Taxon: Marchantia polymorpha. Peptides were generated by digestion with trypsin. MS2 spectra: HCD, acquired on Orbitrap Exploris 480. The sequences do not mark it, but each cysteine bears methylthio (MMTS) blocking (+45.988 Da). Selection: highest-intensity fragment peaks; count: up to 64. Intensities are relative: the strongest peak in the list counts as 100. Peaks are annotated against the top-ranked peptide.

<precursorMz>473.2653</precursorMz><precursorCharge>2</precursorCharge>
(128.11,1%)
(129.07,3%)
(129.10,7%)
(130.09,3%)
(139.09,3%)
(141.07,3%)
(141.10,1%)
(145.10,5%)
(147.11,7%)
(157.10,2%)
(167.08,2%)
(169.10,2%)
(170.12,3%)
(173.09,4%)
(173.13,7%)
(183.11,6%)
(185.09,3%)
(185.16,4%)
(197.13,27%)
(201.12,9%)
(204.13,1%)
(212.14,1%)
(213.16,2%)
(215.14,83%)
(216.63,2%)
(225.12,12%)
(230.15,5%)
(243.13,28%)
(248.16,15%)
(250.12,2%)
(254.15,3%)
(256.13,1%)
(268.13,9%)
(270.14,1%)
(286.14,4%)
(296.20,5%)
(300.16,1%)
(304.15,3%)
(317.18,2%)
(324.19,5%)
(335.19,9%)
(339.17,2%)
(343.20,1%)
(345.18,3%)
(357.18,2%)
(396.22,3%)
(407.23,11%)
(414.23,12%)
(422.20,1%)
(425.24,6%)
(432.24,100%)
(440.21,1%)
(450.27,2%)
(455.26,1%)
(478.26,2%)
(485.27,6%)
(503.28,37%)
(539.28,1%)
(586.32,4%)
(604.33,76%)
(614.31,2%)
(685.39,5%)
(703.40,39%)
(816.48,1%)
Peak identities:
  147.11 y1 +K
  248.16 y2 +T
  335.19 y3 +S
  432.24 y4 +P
  216.63 y4^2+
  503.28 y5 +A
  604.33 y6 +T
  703.40 y7 +V
  816.48 y8 +L
  243.13 b2 +EL
  129.10 y1-H2O
  130.09 y1-NH3
  230.15 y2-H2O
  317.18 y3-H2O
  414.23 y4-H2O
  485.27 y5-H2O
  586.32 y6-H2O
  685.39 y7-H2O
  343.20 y7-H2O^2+
  225.12 b2-H2O
  324.19 b3-H2O
  425.24 b4-H2O
  215.14 a2
  141.10 internal-AP-CO
  145.10 internal-TA-CO
  157.10 internal-PS-CO
  167.08 internal-PS-H2O
  169.10 internal-AP
  173.09 internal-TA
  173.13 internal-VT-CO
  183.11 internal-VT-H2O
  185.09 internal-PS
  185.16 internal-LV-CO
  201.12 internal-VT
  213.16 internal-LV
  256.13 internal-APS
  268.13 internal-PST-H2O
  270.14 internal-TAP
  286.14 internal-PST
  357.18 internal-TAPS
Call: ELVTAPSTK (confidence 0.99)
Mods: none
Elemental formula: C41H72N10O15
Theoretical neutral mass: 944.5179 Da
Precursor error: -1.9 ppm
Share of listed intensity explained: 86%
Backbone bonds with an ion: 8 of 8
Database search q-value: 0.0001